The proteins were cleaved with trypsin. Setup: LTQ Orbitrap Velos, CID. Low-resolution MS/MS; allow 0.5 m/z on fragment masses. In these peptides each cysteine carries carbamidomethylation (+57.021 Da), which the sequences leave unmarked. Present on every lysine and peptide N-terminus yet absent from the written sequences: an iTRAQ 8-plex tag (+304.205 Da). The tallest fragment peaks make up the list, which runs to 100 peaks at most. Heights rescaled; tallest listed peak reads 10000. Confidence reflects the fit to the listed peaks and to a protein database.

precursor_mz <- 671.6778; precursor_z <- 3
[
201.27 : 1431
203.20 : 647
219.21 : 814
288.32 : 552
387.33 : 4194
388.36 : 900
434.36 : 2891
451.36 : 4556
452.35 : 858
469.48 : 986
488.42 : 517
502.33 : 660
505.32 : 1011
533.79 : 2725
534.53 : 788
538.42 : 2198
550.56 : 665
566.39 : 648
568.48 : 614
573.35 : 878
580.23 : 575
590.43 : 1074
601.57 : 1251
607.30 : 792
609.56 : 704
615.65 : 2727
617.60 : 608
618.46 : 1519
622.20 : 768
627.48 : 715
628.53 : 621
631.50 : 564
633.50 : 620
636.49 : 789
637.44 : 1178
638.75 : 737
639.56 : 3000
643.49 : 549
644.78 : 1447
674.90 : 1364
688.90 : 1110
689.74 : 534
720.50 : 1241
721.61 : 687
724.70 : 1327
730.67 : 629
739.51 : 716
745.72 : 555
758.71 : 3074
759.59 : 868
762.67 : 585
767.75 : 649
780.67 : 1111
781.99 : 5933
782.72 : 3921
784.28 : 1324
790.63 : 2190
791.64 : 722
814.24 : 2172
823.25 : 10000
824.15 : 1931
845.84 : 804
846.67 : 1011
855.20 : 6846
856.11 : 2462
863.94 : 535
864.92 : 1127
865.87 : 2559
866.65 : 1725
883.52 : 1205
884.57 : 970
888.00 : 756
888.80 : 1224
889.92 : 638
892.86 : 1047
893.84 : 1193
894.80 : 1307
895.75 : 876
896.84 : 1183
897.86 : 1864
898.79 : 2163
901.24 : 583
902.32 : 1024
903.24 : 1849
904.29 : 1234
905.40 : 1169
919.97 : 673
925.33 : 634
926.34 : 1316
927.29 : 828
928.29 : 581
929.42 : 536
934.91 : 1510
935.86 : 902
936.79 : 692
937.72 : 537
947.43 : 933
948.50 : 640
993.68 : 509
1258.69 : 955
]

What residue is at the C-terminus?
It is arginine (R).

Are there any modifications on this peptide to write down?
Yes, modified as follows: oxidation on M9.

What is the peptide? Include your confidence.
{"EAKEYFADM(ox)ER": "99%"}

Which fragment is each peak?
* 855.20 = b9++
* 781.99 = b8++
* 451.36 = y3
* 434.36 = b1
* 615.65 = b5++
* 533.79 = b4++
* 790.63 = y10++
* 724.70 = b7++
* 784.28 = y6
* 637.44 = y5
* 688.90 = b6++
* 505.32 = b2
* 846.67 = b9-H2O++
* 469.48 = b3++
* 947.43 = y7
* 452.35 = y3 isotope
* 919.97 = b10++
* 566.39 = y4
* 948.50 = y7 isotope

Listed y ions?
y3, y4, y5, y6, y7 and y10.

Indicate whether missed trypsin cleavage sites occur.
1 skipped, after K3.

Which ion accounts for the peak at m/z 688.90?
It is b6++ at m/z 688.90: the first 6 residues (EAKEYF), charge 2+.